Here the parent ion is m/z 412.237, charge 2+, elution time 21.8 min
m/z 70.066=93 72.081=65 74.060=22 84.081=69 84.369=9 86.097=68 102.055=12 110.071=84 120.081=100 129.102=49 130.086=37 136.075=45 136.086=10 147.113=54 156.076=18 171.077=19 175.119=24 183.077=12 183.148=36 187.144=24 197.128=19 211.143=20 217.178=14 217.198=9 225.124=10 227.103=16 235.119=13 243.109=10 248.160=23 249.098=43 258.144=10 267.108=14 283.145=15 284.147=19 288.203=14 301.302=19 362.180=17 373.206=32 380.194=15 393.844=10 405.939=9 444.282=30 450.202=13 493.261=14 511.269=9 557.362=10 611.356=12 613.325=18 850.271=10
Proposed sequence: EHLPVTK, probable
Mods: none
Molecular formula: C37H62N10O11
Calculated mass: 822.4600 Da
Explained intensity: 59%
Bonds covered: 4 of 6
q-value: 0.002
Source protein: Contactin-associated protein-like 4 (CNTNAP4, Q9C0A0)
Protein positions: 757-763
Protein's organism: Homo sapiens
Precursor neutral mass: 822.459 Da
Explained peaks: imm(P) 70.066, imm(V) 72.081, imm(T) 74.060, imm(K-17) 84.081, imm(L/I) 86.097, a1 102.055, imm(H) 110.071, y1-18 129.102, y1-17 130.086, y1 147.113, int LP-28 183.148, int PV 197.128, int LP 211.143, y2 248.160, b2-18 249.098, b2 267.108, b3-18 362.180, b3 380.194, y4 444.282, y5 557.362

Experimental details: Sample: Homo sapiens. Round-robin benchmarking of clinical proteomics workflows: six laboratories analysed the same pooled human plasma and cerebrospinal fluid samples with their own best-practice sample preparation and LC-MS setups, in two rounds before and after sharing protocols. Workflows were compared for identifications, data completeness, retention time and quantitative precision, and inter-laboratory reproducibility. Enzyme: trypsin. Fragmentation | HCD.